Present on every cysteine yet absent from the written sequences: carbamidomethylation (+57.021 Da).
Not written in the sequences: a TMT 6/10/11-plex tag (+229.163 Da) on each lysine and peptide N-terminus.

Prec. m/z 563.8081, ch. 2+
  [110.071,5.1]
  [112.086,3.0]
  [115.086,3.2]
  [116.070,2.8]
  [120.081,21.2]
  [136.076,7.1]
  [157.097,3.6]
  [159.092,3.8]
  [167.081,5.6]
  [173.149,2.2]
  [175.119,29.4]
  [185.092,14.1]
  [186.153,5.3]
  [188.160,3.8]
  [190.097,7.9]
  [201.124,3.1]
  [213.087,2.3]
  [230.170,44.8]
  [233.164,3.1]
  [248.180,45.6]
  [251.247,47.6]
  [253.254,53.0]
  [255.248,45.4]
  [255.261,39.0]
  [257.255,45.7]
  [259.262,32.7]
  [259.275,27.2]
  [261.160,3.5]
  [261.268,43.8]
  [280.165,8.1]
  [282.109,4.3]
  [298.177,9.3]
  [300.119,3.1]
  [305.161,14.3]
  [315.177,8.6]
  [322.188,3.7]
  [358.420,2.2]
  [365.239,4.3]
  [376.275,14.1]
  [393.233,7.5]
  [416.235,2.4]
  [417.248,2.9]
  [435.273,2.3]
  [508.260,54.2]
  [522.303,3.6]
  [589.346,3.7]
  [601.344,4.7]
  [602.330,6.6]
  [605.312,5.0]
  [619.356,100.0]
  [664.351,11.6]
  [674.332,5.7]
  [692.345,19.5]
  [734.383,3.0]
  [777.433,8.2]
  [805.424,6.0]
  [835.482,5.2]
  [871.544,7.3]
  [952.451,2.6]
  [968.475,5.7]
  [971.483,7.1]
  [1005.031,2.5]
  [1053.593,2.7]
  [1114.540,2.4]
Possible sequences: {"YDPSLFR": 0.99}
Modified residues: only the fixed ones | Formula: C50[13C]4H80N11[15N]O14 | Theoretical neutral mass: 1125.6021 Da | Error: -0.4 ppm | Cleavages seen: 6 of 6 | Organism: Mytilus galloprovincialis
Fragment ions: 175.12 [y(1)], 322.19 [y(2)], 435.27 [y(3)], 522.30 [y(4)], 619.36 [y(5)], 734.38 [y(6)], 393.23 [b(1)], 508.26 [b(2)], 605.31 [b(3)], 692.35 [b(4)], 805.42 [b(5)], 305.16 [y(2)-NH3], 601.34 [y(5)-H2O], 602.33 [y(5)-NH3], 674.33 [b(4)-H2O], 365.24 [a(1)], 664.35 [a(4)], 777.43 [a(5)], 280.17 [internal PSL-H2O], 282.11 [internal DPS-H2O], 298.18 [internal PSL], 300.12 [internal DPS], 112.09 [imm(R-NH3)], 120.08 [imm(F)], 136.08 [imm(Y)], 230.17 [whole tag]

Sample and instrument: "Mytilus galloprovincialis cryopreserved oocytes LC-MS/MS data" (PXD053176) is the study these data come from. Taxonomy: Mytilus galloprovincialis. Protein cleavage by trypsin. The instrument in this experiment was LTQ Orbitrap Elite.